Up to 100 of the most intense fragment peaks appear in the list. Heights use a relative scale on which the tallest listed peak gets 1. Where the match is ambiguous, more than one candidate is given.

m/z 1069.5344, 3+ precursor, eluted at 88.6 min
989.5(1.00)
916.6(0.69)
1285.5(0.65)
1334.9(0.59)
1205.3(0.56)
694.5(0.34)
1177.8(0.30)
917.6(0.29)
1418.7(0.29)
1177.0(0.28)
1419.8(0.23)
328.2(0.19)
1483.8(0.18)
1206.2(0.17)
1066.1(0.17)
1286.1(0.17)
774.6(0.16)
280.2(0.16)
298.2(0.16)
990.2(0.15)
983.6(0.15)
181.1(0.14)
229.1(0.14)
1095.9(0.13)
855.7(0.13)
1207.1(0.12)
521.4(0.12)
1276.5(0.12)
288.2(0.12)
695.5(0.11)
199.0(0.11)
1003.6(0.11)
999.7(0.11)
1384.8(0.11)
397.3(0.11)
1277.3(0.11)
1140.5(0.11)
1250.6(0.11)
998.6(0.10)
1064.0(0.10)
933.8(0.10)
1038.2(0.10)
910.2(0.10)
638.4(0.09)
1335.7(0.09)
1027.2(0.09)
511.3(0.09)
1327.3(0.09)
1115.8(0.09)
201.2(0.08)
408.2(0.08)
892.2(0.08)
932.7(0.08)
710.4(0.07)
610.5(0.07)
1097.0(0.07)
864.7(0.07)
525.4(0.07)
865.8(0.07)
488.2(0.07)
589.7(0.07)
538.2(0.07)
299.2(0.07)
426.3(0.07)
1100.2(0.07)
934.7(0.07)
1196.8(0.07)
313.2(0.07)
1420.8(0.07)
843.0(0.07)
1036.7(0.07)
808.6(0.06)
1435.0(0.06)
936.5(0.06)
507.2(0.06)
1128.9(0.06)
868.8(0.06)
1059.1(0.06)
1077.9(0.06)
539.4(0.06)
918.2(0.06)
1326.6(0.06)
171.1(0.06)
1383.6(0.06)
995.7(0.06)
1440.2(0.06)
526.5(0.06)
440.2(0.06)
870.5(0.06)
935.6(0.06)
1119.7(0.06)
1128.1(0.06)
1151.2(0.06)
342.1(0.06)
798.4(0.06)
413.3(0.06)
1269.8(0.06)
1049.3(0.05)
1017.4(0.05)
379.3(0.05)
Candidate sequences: {"AGIPTVVC(+57.02)GPGSIDQAHQPDEFITLDELAR": "very likely, 90%"}
PTMs: carbamidomethylation on C8 | Formula: C139H220N38O47S | Monoisotopic mass: 3205.5714 Da | Share of listed intensity explained: 34% | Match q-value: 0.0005 | Neutral mass: 3205.581 Da
Fragment annotation:
ion	m/z
y(2)-NH3	229.1
b(5)	440.2
y(4)	488.2
a(6)	511.3
b(6)-H2O	521.4
b(7)	638.4
b(8)	798.4
y(27)^3+	989.5
y(17)^2+	999.7
y(28)^3+	1027.2
y(20)^2+	1128.1
y(21)^2+	1177.0
y(22)^2+	1205.3
y(23)^2+	1285.5
y(24)^2+	1334.9
y(12)	1418.7
y(12) iso1	1419.8

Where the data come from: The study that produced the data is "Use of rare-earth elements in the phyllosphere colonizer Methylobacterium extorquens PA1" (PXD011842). Organism: Methylorubrum extorquens PA1. Sample conditions: strain: PA1; material: bacterial cells. Protease used: trypsin. Fragment spectra were generated by HCD and measured on Orbitrap Fusion. MS2 resolution: low (0.5 m/z tolerance).